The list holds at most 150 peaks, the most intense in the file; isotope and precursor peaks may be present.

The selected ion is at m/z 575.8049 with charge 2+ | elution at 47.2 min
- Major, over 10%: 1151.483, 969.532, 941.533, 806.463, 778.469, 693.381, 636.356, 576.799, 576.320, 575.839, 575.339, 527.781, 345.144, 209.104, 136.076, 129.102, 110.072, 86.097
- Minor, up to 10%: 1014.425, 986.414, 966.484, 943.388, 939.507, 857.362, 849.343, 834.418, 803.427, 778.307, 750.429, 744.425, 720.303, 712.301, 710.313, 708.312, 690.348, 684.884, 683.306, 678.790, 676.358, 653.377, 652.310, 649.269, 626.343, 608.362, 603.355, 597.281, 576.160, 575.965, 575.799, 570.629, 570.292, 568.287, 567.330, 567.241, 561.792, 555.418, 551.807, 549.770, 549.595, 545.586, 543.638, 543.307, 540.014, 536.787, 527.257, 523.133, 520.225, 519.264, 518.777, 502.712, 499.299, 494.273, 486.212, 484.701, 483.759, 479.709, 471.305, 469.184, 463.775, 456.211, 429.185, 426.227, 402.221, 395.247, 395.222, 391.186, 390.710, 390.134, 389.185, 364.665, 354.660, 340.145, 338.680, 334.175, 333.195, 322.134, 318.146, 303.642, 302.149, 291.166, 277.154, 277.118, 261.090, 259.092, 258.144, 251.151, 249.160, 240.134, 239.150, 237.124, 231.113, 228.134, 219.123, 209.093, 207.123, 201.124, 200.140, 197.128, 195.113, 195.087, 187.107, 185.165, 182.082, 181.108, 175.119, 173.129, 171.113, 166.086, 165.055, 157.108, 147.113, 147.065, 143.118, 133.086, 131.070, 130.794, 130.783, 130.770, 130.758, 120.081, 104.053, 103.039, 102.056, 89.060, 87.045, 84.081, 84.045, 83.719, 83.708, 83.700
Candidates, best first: {"RTLQHGLYY": "confident, 99%"}
Modifications: none
Formula: C53H79N15O14
Precursor error: +1.9 ppm
Backbone bonds with an ion: 5 of 8
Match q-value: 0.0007
From protein: Msx2-interacting protein (SPEN, Q96T58)
Location: 176-184
Taxon: Homo sapiens
Neutral mass: 1149.595 Da
Order taken from the database: R1-Q4
Peak annotations:
- 84.045: imm. Q-17
- 86.097: imm. L/I
- 110.072: imm. H
- 136.076: imm. Y
- 143.118: int GL-28
- 171.113: int GL
- 182.082: y1
- 195.087: int HG
- 249.160: int LY-28
- 277.154: int LY
- 334.175: int GLY
- 338.680: b6-17^2+
- 345.144: y2
- 395.222: b7-17^2+
- 471.305: a4
- 499.299: b4
- 608.362: a5
- 636.356: b5
- 652.310: y5
- 676.358: b6-17
- 693.381: b6
- 778.469: a7
- 806.463: b7
- 941.533: a8
- 969.532: b8
Probably mixed in: HAMEKMEEF, charge 2, m/z 576.25; its peaks: y1 166.086, b2 209.104, b3 340.145, b4 469.184, b5 597.281, y5 683.306, b7 857.362, y7 943.388, b8 986.414, y8 1014.425

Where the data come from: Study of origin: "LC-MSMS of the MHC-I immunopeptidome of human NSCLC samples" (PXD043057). The sample originates from Homo sapiens. Experimental condition: material: lung tumor tissue; clinical group: non-small cell lung carcinoma; extract: MHC class I immunoprecipitation (W6/32), eluted peptides. Digestion enzyme: none used. Mass spectrometer used: orbitrap.